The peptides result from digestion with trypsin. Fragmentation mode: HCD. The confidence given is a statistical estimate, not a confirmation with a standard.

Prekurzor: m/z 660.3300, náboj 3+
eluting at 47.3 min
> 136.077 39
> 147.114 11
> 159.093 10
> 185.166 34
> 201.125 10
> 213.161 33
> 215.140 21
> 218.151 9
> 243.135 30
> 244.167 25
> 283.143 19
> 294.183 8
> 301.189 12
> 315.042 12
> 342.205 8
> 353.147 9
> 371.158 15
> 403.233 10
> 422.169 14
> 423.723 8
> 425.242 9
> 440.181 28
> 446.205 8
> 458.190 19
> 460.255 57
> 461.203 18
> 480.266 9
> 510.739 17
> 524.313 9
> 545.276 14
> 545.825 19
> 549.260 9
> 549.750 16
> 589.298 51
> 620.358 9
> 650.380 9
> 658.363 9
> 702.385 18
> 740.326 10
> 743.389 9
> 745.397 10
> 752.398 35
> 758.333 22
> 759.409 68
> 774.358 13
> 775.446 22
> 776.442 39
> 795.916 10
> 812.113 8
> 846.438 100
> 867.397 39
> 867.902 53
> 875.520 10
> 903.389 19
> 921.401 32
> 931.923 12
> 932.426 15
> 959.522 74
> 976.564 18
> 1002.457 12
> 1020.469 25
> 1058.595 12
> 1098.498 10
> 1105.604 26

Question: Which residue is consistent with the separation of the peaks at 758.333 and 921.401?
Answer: Gap: 163.068 | Match: tyrosine (Y) | Residue mass: 163.063

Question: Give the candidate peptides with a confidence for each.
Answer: ESATSPGQYVLSGLQ[+0.9840]GGQAK
Confidence: almost certain

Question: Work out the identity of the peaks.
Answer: 846.438 is y9, 959.522 is y10, 759.409 is y8, 460.255 is y5, 589.298 is y6, 136.077 is Imm-Y, 752.398 is y15^2+, 185.166 is internal VL-CO, 213.161 is internal VL, 921.401 is b9, 243.135 is internal LQ[+0.9840], 1020.469 is b10, 758.333 is b8, 215.140 is internal LQ[+0.9840]-CO, 903.389 is b9-H2O, 458.190 is b5-H2O, 283.143 is internal PGQ, 702.385 is y7, 371.158 is b4-H2O, 545.276 is internal PGQYV, 1002.457 is b10-H2O, 1058.595 is y11, 147.114 is y1, 403.233 is y4, 740.326 is b8-H2O, 795.916 is y16^2+, 201.125 is y2-NH3, 480.266 is y10^2+, 743.389 is y15-H2O^2+, 218.151 is y2, 658.363 is internal PGQYVL, 423.723 is y9^2+, 446.205 is internal PGQY

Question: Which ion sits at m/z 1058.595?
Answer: That's y11 at m/z 1058.595, in other words the last 11 residues (VLSGLQGGQAK), charge 1+.

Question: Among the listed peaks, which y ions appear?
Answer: y1, y2, y4, y5, y6, y7, y8, y9, y10, y11, y15 and y16.

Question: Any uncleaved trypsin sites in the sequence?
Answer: None.

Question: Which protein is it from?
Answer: SHC-transforming protein 4 (SHC4, Q6S5L8), residues 550 to 569.